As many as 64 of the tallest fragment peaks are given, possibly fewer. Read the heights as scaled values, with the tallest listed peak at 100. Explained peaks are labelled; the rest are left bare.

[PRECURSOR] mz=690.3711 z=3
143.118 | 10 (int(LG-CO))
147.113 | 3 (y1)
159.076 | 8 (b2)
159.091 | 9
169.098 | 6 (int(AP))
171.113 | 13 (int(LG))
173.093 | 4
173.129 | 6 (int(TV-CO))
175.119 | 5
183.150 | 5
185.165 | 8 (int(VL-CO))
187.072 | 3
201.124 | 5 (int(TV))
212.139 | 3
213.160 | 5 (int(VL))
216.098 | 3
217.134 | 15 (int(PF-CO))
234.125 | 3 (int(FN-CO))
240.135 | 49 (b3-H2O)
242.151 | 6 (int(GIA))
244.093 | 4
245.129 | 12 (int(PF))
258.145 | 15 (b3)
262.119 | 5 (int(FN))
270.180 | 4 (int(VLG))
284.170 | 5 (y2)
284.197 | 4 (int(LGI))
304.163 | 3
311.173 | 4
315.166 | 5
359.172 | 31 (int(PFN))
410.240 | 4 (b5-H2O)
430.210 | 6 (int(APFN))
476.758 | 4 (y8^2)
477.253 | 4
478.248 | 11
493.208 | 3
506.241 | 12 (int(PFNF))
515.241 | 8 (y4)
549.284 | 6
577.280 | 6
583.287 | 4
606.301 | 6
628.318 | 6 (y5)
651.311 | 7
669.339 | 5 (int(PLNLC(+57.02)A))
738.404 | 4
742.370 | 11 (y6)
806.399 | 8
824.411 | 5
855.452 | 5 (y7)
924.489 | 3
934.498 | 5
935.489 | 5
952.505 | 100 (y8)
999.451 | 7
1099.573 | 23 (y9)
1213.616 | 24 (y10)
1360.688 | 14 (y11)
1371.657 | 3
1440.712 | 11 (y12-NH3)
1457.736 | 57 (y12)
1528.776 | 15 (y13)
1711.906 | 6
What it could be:
- GTVLGIAPFNFPLNLC(+57.02)AHK (prob. 0.99)
Modified residues: carbamidomethylation on C16
Formula: C96H149N25O24S
Intensity explained: 78%
Bond coverage: 14 of 18
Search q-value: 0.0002
Protein match: NADP-dependent glyceraldehyde-3-phosphate dehydrogenase (gapN, A0ABY3YYS0)
Residues: 145-163
Measured neutral mass: 2068.091 Da
Order not shown by the fragments: G1-T2, L4-I6, C16-A17

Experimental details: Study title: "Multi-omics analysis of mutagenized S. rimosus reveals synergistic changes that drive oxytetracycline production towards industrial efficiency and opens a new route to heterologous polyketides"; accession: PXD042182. Sample species: Streptomyces rimosus subsp. rimosus. Conditions of this sample: material: cells. The proteins underwent trypsin digestion. What were the spectra measured on? Q Exactive HF. Fragments with a clear isotope pattern were recalculated as singly charged ions.